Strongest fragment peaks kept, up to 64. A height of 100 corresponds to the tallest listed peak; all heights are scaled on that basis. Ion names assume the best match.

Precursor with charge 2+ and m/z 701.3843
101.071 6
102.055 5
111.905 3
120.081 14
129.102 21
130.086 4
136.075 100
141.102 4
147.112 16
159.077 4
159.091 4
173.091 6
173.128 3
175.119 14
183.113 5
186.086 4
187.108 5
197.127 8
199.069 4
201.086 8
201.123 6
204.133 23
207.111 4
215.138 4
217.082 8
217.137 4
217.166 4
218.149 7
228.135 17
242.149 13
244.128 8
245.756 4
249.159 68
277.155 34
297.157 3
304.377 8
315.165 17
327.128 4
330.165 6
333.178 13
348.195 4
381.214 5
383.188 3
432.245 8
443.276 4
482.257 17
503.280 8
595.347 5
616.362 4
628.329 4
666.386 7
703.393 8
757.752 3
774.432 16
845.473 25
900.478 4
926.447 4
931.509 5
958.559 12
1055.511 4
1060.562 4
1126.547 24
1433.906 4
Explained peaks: [(147.11, "y_1"), (204.13, "y_2"), (333.18, "y_3"), (432.25, "y_4"), (503.28, "y_5"), (616.36, "y_6"), (703.39, "y_7"), (774.43, "y_8"), (845.47, "y_9"), (958.56, "y_10"), (228.14, "b_3"), (315.17, "b_4"), (628.33, "b_7"), (129.10, "y_1-H2O"), (130.09, "y_1-NH3"), (187.11, "y_2-NH3"), (297.16, "b_4-H2O"), (101.07, "a_2"), (244.13, "int. GVS"), (330.17, "int. SEL"), (102.06, "immonium E")]
Sequences that fit:
1. AGVSELAASLAVEGK (confidence 0.99)
Mods: none
Molecular formula: C60H104N16O22
Mass error: +2.1 ppm
Intensity explained: 34%
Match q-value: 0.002
From protein: Protochlorophyllide reductase (PCOR1329_LOCUS56614, A0ABN9VFX6)
Measured neutral mass: 1400.754 Da

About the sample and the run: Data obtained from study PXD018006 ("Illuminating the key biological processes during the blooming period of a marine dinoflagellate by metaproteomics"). Sample source (organism): Prorocentrum donghaiense. Sample conditions: material: cells (field phytoplankton); setting: coastal sea, dinoflagellate bloom area; extract: tryptic peptides, high-pH reversed-phase fraction. Enzyme: trypsin. The mass spectrometer used was Q Exactive HF, with HCD as the fragmentation method.